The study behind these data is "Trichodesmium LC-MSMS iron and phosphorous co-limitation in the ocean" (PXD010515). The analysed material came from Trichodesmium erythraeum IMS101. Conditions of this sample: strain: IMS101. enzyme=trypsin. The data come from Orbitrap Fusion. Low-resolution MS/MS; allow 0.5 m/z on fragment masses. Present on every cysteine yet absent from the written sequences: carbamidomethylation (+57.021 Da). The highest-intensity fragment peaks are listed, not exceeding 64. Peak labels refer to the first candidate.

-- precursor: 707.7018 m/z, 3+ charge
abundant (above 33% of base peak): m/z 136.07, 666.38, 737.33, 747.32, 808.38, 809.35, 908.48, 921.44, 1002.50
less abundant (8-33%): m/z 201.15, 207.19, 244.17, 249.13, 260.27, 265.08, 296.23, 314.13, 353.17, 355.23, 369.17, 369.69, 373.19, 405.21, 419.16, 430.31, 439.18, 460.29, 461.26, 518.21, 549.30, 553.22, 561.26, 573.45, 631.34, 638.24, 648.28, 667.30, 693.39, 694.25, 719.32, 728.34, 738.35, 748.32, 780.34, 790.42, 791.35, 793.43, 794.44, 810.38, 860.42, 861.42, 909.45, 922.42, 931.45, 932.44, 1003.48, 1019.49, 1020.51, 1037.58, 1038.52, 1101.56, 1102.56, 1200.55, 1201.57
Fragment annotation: y2 = 260.27, y3 = 373.19, y4 = 460.29, y5 = 573.45, y7 = 793.43, y8 = 908.48, y9 = 1037.58, y10 = 1200.55, y13²⁺ = 728.34, b4 = 439.18, b6 = 553.22, b7 = 666.38, b8 = 737.33, b9 = 808.38, b10 = 921.44, b18²⁺ = 931.45, y3-H2O = 355.23, y9-H2O = 1019.49, b9-H2O = 790.42, a9 = 780.34, b8²⁺ or y6²⁺ = 369.17, b7-H2O or y11-H2O²⁺ = 648.28, imm(Y) = 136.07, b7 iso1 = 667.30, b8 iso1 = 738.35, y7 iso1 = 794.44, b9 iso1 = 809.35, y8 iso1 = 909.45, b10 iso1 = 922.42
Best candidate: HTEAGGLAAIYEN(deam)GYISILK (almost certain, 98%)
Mods: deamidation on N13
Molecular formula: C96H149N23O31
Error: +2.2 ppm
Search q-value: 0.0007
From protein: Cyanophycin synthetase (Tery_1965, Q113V7)
Location: 650-669
Species: Trichodesmium erythraeum
Precursor neutral mass: 2120.084 Da